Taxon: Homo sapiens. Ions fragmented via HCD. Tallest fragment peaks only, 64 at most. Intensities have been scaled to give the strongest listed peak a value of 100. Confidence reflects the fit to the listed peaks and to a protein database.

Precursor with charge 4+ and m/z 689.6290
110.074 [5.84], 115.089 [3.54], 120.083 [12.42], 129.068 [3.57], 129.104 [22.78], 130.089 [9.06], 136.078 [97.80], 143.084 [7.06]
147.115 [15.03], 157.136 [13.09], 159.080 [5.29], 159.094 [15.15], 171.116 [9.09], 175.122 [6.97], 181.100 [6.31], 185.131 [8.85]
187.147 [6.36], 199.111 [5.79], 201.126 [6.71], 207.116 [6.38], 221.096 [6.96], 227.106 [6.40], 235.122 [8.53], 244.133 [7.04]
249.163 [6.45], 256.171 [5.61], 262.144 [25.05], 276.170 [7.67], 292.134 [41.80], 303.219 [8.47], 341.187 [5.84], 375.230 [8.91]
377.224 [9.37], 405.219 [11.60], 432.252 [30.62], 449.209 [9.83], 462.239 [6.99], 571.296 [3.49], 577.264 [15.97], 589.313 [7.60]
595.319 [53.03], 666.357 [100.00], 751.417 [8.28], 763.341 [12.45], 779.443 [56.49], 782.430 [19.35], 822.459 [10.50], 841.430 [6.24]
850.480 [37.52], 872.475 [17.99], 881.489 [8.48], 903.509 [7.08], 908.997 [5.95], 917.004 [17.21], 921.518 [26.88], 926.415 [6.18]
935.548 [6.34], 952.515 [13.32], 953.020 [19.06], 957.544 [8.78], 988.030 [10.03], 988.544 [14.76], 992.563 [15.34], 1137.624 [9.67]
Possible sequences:
  AGQISGLNVLRVIN[Deamidated]EPTAAALAYGLDK - low, 55%
  AGQISGLN[Deamidated]VLRVINEPTAAALAYGLDK - very low, 15%
  AGQISGLNVLRVINEPTAAALAYGLDK selected as M+1 - very low, 10%
  AGQ[Deamidated]ISGLNVLRVINEPTAAALAYGLDK - very low, 5%
Precursor neutral mass: 2754.487 Da
Peak annotations for the first candidate:
m/z 115.089: int. AA-CO
m/z 129.068: b2
m/z 129.104: y1-H2O
m/z 130.089: y1-NH3
m/z 136.078: imm. Y
m/z 143.084: int. AA
m/z 147.115: y1
m/z 157.136: int. AL-CO
m/z 171.116: int. GL
m/z 181.100: int. PT-H2O
m/z 185.131: int. AL
m/z 199.111: int. PT
m/z 201.126: int. IS
m/z 221.096: int. YG
m/z 227.106: int. EP
m/z 244.133: y2-H2O
m/z 256.171: int. AAL
m/z 262.144: y2
m/z 292.134: int. AYG
m/z 341.187: int. PTAA
m/z 375.230: y3
m/z 405.219: int. LAYG
m/z 432.252: y4
m/z 449.209: int. YGLD
m/z 595.319: y5
m/z 666.357: y6
m/z 779.443: y7
m/z 822.459: b9-H2O
m/z 850.480: y8
m/z 903.509: y9-H2O
m/z 921.518: y9
m/z 935.548: b10-H2O
m/z 992.563: y10